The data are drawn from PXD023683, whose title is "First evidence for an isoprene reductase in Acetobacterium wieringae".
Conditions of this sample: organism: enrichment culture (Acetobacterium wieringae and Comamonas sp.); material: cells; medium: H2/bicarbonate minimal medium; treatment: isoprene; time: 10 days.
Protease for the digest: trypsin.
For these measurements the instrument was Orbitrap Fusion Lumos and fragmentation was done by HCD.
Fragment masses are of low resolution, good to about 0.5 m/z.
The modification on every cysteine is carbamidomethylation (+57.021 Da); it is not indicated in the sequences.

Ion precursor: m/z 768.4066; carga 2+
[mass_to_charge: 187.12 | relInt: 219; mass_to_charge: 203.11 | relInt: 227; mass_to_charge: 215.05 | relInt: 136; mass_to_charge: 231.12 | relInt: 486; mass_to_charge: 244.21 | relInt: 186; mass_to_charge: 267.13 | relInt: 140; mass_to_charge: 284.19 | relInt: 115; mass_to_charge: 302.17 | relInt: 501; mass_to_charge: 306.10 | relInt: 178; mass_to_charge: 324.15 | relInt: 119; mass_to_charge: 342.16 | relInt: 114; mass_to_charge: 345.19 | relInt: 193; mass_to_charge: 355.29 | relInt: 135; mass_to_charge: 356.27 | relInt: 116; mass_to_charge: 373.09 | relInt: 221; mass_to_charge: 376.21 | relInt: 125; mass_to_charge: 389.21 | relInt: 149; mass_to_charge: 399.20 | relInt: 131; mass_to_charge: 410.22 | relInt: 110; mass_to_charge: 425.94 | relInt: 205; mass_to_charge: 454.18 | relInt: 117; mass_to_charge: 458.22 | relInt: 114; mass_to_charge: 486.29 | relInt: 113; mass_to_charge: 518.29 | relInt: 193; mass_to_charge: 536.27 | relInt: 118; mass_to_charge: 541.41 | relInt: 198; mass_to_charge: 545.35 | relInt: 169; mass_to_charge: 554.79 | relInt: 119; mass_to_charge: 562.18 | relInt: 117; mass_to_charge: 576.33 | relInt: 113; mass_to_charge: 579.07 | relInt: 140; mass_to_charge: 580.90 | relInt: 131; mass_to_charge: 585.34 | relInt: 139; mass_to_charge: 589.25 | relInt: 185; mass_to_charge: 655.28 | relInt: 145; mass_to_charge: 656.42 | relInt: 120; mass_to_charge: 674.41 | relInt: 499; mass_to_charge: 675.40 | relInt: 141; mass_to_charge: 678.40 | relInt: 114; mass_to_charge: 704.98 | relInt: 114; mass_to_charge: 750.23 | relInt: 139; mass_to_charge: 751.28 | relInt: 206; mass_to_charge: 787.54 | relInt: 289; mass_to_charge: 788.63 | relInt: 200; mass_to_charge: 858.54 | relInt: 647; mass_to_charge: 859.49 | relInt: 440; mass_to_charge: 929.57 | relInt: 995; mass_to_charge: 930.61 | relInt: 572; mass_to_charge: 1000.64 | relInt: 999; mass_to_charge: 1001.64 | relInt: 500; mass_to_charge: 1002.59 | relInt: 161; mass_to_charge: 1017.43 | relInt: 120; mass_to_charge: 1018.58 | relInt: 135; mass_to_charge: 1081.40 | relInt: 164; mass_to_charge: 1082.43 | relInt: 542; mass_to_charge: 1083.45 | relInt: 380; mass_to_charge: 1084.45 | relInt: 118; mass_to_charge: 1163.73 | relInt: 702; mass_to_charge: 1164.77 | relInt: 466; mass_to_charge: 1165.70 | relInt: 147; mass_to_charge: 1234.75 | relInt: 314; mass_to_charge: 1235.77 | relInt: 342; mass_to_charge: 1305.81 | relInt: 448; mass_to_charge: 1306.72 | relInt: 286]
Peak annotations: y4 = 458.22, y5 = 545.35, y6 = 674.41, y7 = 787.54, y8 = 858.54, y9 = 929.57, y10 = 1000.64, y11 = 1163.73, y12 = 1234.75, y13 = 1305.81, b2 = 231.12, b3 = 302.17, b4 = 373.09, b5 = 536.27, b7 = 678.40, b3-H2O = 284.19, b4-H2O = 355.29, b5-H2O = 518.29, b6-H2O = 589.25, a2 = 203.11, y3 or a4 = 345.19, y6 isotope = 675.40, y8 isotope = 859.49, y9 isotope = 930.61, y10 isotope = 1001.64, y11 isotope = 1164.77, y13 isotope = 1306.72
Candidate peptides: {"TEAAYAAAIESLLGR": 0.99}
Elemental formula: C67H110N18O23 | Calculated mass: 1534.7991 Da | Intensity explained: 62% | Backbone bonds with an ion: 10 of 14 | Stretches of unproven order: T1-E2, L12-R15